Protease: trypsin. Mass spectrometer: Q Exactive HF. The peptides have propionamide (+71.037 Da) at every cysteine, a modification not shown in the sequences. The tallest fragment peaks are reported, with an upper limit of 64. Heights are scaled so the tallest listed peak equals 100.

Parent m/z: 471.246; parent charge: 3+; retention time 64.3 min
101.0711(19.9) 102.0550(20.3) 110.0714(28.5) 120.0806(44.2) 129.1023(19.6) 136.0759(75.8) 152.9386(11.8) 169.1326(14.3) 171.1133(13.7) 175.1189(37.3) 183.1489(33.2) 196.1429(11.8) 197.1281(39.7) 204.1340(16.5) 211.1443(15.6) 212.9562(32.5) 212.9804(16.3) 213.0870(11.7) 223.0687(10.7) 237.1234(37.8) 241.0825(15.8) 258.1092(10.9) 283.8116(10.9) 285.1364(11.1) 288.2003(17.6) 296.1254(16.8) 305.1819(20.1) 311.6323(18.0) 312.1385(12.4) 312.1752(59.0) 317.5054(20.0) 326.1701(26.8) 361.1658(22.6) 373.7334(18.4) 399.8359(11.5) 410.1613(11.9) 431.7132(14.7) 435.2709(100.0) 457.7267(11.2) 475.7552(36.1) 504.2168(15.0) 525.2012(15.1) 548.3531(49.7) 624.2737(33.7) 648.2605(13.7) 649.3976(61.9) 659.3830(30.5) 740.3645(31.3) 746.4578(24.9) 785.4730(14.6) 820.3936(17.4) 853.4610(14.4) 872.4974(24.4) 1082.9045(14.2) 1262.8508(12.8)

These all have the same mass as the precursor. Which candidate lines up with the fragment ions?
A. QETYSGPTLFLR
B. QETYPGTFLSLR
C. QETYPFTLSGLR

Answer: A, QETYSGPTLFLR. The b and y ions that match come to 8 for A, 3 for B and 3 for C.

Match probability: 99%
Explained peaks: 101.07 (a1), 102.06 (immonium E), 120.08 (immonium F), 136.08 (immonium Y), 175.12 (y1), 241.08 (b2-NH3), 258.11 (b2), 288.20 (y2), 373.73 (y6^2), 435.27 (y3), 504.22 (b4-H2O), 548.35 (y4), 648.26 (b6-H2O), 649.40 (y5), 746.46 (y6), 785.47 (y7-H2O), 872.50 (y8-H2O)